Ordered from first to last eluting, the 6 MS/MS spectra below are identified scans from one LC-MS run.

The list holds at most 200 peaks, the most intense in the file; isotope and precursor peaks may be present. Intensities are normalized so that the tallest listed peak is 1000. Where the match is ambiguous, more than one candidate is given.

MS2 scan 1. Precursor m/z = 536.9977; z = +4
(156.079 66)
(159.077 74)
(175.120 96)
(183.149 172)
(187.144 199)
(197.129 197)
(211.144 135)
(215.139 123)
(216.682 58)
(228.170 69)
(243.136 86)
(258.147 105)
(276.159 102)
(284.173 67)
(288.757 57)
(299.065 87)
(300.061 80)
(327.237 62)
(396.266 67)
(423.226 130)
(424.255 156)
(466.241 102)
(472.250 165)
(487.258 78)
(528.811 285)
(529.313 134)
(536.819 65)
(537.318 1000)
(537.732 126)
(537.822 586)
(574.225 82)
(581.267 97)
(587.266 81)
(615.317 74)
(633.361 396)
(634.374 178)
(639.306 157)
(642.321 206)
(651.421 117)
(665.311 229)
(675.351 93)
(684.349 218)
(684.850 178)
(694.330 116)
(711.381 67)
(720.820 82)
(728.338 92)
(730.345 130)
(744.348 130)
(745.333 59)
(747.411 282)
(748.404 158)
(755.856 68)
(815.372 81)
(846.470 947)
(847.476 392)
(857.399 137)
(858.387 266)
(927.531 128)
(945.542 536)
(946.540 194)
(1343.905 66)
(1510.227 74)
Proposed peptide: QGGSPM(ox)IEGVDDAKEMAHTR [probable, 90%]
Intensity explained: 8%; Residues the ladder does not order: Q1-M6, I7-E8, G9-V10, A13-K14, E15-T19
Interpreted peaks: y1 (175.12), y6 (744.35), y8(2+) (472.25), y10(2+) (587.27), y12(2+) (665.31), b6 (574.23), y13-18(2+) (720.82)

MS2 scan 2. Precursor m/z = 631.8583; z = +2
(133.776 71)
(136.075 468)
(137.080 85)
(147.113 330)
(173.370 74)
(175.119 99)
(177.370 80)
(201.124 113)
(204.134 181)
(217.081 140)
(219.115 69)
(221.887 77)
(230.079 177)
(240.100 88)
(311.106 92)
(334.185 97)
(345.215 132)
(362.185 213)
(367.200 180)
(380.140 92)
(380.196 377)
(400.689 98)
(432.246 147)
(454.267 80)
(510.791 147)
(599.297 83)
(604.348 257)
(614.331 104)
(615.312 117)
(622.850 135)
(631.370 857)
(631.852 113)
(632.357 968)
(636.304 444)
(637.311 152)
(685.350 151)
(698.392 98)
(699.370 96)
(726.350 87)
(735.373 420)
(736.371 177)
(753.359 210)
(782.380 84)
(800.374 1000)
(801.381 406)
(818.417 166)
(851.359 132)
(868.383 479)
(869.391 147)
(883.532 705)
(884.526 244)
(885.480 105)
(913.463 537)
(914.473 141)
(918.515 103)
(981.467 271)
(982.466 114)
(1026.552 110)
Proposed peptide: ELHPQLLSPTK [secure, 99%]
Intensity explained: 18%; Residues the ladder does not order: E1-L2, P4-L7, P9-T10
Interpreted peaks: y1 (147.11), y3 (345.22), y4 (432.25), y8 (883.53), y9(2+) (510.79), b3 (380.20), b8 (918.52), b3-18 (362.19), precursor-18(2+) (622.85)
Looks chimeric with: KPEVSGSDILDNNGTYGK/3 at m/z 631.98, with y2 (204.13), y3 (367.20), b4 (454.27), b7 (685.35), y7 (753.36), y8 (868.38), b9 (913.46), y9 (981.47), b10 (1026.55)

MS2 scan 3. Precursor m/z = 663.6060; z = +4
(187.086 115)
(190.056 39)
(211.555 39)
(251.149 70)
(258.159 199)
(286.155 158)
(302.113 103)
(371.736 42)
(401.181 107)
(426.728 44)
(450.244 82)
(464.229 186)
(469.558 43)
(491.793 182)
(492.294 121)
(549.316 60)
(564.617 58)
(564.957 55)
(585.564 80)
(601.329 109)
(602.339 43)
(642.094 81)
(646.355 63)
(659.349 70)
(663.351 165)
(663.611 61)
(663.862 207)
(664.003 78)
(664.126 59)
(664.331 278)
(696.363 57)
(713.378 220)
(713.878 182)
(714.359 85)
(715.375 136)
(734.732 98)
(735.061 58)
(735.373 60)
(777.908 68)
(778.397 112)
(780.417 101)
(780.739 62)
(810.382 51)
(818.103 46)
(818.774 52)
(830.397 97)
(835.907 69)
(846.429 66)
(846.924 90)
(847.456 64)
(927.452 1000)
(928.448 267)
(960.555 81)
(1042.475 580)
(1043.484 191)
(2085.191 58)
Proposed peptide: AQLHVQGLLHESGPSDDRIVVPQR [probable, 90%]
Intensity explained: 27%; Residues the ladder does not order: A1-Q2, Q6-L9, H10-E11, S12-S15, D17-R24
Interpreted peaks: y8(2+) (491.79), y13(2+) (713.38), y15(2+) (846.43), y15(3+) (564.62), y20(3+) (734.73), y21(3+) (780.42), y21(4+) (585.56), y22(3+) (818.10), b4 (450.24), b5 (549.32), b9 (960.56), b15(2+) (777.91), y2-17 (286.16), precursor-17(4+) (659.35), precursor(4+) (663.61), y8(2+) iso1 (492.29), y13(2+) iso1 (713.88), y20(3+) iso1 (735.06), y15(2+) iso1 (846.92)
Looks chimeric with: VWDPDNPLTDR/2 at m/z 664.32, with b3 (401.18), y5 (601.33), y6 (715.38), y7 (830.40), y8 (927.45), y9 (1042.48)

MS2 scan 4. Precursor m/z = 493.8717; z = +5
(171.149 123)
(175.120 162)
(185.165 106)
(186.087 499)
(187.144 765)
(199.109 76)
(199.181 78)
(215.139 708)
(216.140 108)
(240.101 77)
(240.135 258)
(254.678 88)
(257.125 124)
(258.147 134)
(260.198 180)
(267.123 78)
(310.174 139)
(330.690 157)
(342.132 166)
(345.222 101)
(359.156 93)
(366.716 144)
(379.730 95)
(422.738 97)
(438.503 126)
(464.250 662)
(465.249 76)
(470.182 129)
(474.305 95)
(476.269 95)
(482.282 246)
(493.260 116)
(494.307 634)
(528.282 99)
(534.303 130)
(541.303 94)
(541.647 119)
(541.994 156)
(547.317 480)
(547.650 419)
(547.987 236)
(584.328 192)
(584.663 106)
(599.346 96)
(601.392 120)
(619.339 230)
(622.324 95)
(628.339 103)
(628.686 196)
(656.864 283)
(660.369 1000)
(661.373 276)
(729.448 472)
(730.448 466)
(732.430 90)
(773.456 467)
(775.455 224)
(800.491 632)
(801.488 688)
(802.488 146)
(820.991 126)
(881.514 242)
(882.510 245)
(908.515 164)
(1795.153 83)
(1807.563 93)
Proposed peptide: ASVVPEDQPLRLEAVEIHHGIR [probable, 90%]
Intensity explained: 18%; Residues the ladder does not order: A1-V3, V4-E6, D7-Q8, P9-E16, G20-I21
Interpreted peaks: y1 (175.12), y3 (345.22), y4 (482.28), y5 (619.34), y5(2+) (310.17), y6 (732.43), y6(2+) (366.72), y14(3+) (547.32), y16(3+) (628.34), b3 (258.15), b3-18 (240.14), y14(3+) iso1 (547.65), y14(3+) iso2 (547.99)
Looks chimeric with: NAAGALDLLK/2 at m/z 493.29, with b2 (186.09), b3 (257.13), y2 (260.20), y5 (601.39), y7 (729.45), y8 (800.49)

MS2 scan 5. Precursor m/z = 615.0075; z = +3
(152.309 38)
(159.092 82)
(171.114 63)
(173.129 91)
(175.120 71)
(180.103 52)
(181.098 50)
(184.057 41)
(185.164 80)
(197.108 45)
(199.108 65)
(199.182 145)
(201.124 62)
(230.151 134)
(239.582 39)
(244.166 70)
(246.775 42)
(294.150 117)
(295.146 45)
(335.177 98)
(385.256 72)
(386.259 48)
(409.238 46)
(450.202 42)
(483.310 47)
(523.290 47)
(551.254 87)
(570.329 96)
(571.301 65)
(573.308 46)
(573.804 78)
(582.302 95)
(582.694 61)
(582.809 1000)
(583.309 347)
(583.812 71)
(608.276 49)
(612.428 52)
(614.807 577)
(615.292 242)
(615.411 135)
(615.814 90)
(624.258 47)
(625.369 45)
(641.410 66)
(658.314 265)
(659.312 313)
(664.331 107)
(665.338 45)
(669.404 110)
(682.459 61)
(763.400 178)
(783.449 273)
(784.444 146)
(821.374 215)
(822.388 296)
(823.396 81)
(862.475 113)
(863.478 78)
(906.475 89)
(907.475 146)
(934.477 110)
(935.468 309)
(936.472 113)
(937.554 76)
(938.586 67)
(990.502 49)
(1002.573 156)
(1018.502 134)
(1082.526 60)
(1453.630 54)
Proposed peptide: IRVNSVNPTVVLTDMGK [secure, 99%]
Intensity explained: 16%; Residues the ladder does not order: I1-N4, P8-T9, M15-K17
Interpreted peaks: y3 (335.18), y4 (450.20), y5 (551.25), y6 (664.33), y7 (763.40), y8 (862.48), b4 (483.31), b5 (570.33), b6 (669.40), b7 (783.45), a6 (641.41), y6 iso1 (665.34), y8 iso1 (863.48)

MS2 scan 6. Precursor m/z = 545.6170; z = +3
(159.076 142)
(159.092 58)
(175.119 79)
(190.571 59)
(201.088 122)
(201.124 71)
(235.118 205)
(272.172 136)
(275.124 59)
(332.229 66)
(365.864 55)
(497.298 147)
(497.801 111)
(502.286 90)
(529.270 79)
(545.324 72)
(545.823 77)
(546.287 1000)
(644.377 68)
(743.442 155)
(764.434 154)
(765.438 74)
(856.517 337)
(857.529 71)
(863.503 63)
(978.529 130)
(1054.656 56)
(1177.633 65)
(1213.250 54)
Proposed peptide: SAAEVAQDVFDAVGKK [probable, 90%]
Intensity explained: 20%; Residues the ladder does not order: S1-A2, A3-V5, F10-V13, G14-K16
Interpreted peaks: y3 (332.23), y7 (764.43), y8 (863.50), y9 (978.53), y11 (1177.63), b2 (159.08), b6 (529.27), y7 iso1 (765.44)

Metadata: organism=Mus musculus. Digestion: trypsin. Peptides were fragmented with HCD and the spectra were recorded on Orbitrap Exploris 480.